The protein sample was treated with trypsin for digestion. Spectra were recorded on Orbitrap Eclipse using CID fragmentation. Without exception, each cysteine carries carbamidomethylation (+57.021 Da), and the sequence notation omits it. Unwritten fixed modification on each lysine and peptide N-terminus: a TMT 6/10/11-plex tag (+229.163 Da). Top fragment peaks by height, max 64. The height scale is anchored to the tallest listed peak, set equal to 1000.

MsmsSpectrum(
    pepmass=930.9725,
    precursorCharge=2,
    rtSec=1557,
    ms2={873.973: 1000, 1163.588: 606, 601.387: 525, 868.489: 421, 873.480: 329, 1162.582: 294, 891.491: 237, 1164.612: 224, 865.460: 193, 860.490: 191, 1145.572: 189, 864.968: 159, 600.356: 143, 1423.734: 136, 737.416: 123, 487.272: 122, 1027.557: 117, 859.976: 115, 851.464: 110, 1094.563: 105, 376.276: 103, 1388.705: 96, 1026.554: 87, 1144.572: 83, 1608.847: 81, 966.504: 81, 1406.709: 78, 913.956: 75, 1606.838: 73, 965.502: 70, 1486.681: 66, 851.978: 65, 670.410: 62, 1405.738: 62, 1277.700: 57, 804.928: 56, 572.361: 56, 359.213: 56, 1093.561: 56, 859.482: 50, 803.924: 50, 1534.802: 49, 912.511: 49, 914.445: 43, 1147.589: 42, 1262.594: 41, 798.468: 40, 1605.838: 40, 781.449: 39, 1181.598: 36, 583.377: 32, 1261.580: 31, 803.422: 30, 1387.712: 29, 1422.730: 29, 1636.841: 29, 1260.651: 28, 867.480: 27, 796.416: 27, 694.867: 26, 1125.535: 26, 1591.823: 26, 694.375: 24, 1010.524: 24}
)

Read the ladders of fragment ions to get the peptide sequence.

Converting the precursor at m/z 930.9725 (2+) to neutral mass gives 1859.930 Da.

Series: y; read from: C-terminus; start: water plus a proton (19.018):
y1 376.276: +357.258 = K(+229.16)
y3 601.387: +225.111 = tentatively P + Q, order unknown
y? 1261.580: +660.193 = an unassigned stretch
What is left from the last y ion to MH+: 599.36 = an unassigned stretch

We read the b series from the N-terminus, starting from a proton (1.007):
b1 359.213: +358.206 = E with the terminal +229.16
b2 487.272: +128.059 = Q
b3 600.356: +113.084 = L/I
b4 737.416: +137.060 = H
b5 851.464: +114.048 = N
b6 965.502: +114.038 = N
b7 1093.561: +128.059 = Q

From b 1093.561, y 601.387 and the neutral mass: 167.00 = S(+79.97)

The steps fix EQLHNNQS(+79.97){225.111}K, where a mass stands for residues that they leave open. Each L may be isoleucine.

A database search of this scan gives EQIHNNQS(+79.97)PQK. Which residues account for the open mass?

225.111 = PQ (calculated 225.111)
Total: 1859.930 Da calculated, 1859.930 Da from the precursor.

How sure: confident
Assignments: 601.387 (y3); 1162.582 (b8-H3PO4); 600.356 (b3); 737.416 (b4); 487.272 (b2); 851.464 (b5); 376.276 (y1); 1026.554 (y7-H3PO4); 966.504 (b6+i); 965.502 (b6); 670.410 (y4-H3PO4); 572.361 (a3); 359.213 (b1); 1093.561 (b7); 912.511 (y6-H3PO4); 1262.594 (y8+i); 798.468 (y5-H3PO4); 583.377 (y3-H2O); 1261.580 (y8)